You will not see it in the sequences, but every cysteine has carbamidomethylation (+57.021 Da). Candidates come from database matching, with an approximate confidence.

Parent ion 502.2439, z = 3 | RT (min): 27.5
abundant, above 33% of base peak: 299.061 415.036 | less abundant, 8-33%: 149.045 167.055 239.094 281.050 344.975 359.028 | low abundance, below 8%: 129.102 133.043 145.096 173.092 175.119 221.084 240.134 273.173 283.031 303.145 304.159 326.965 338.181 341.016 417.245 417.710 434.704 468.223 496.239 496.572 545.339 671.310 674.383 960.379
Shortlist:
1. QRAEADCEKLER	fairly high, 90%
Modified residues: only the fixed ones; Chemical formula: C59H101N21O23S; Theoretical neutral mass: 1503.7100 Da; Bonds covered: 6 of 11; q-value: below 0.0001; Protein match: Rac GTPase-activating protein 1 (RACGAP1, Q9H0H5); Residues: 87-98; Precursor neutral mass: 1503.710 Da; Order not fixed by the main ion series: Q1-D6
Fragment ions:
immonium C(cam): 133.043
y1: 175.119
y4^2: 273.173
y2: 304.159
y3: 417.245
y6^2: 417.710
b4-NH3: 468.223
precursor-H2O^3: 496.239
precursor-NH3^3: 496.572
y4: 545.339
b6: 671.310
y5: 674.383
b8: 960.379

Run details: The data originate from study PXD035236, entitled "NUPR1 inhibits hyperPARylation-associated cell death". Sampled organism(s): Homo sapiens. Sample conditions: strain: MiaPaCa-2; material: cell lysate immunoprecipitate; genotype: Flag-NUPR1 overexpression; treatment: glucose starvation; time: 24 h; extract: anti-Flag immunoprecipitation. The protease used was trypsin. These are HCD spectra acquired on Q Exactive Plus.